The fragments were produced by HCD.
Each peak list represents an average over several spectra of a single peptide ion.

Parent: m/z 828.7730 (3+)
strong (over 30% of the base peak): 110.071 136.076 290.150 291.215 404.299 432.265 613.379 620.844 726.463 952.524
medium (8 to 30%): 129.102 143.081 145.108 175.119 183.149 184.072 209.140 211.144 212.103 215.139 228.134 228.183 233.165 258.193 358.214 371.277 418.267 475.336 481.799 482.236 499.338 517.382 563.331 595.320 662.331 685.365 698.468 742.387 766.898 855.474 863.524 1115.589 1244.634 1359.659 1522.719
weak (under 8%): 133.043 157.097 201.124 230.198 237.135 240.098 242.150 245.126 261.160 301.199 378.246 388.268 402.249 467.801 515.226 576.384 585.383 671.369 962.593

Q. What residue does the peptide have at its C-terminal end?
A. That is arginine (R).

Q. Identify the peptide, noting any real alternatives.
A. [iTRAQ4plex]-LLQNIHVYDEYPLFIGYSR (very high)

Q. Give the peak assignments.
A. 613.379 b4+, 726.463 b5+, 110.071 immonium H, 952.524 y8+, 432.265 b6++, 136.076 immonium Y, 620.844 b9++, 145.108 whole tag, 742.387 y6+, 175.119 y1+, 482.236 y4+, 499.338 b3+, 481.799 b7++, 183.149 internal PL-CO, 685.365 b10++, 211.144 internal PL, 595.320 y5+, 698.468 a5+, 1115.589 y9+, 1522.719 y12+, 855.474 y7+, 258.193 b1+, 1359.659 y11+, 358.214 internal PLF, 863.524 b6+, 1244.634 y10+, 228.134 internal NI, 371.277 b2+, 563.331 b8++, 233.165 internal LF-CO, 766.898 b11++, 209.140 internal HV-CO, 237.135 internal HV, 230.198 a1+, 585.383 a4+, 245.126 y2-NH3+, 261.160 internal LF, 515.226 internal HVYD, 962.593 b7+, 242.150 internal LQ

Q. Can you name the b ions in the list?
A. b1, b2, b3, b4, b5, b6, b7, b8, b9, b10 and b11.

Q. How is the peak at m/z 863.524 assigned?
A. The annotation at m/z 863.524 is b6+, which stands for the first 6 residues (LLQNIH), charge 1+.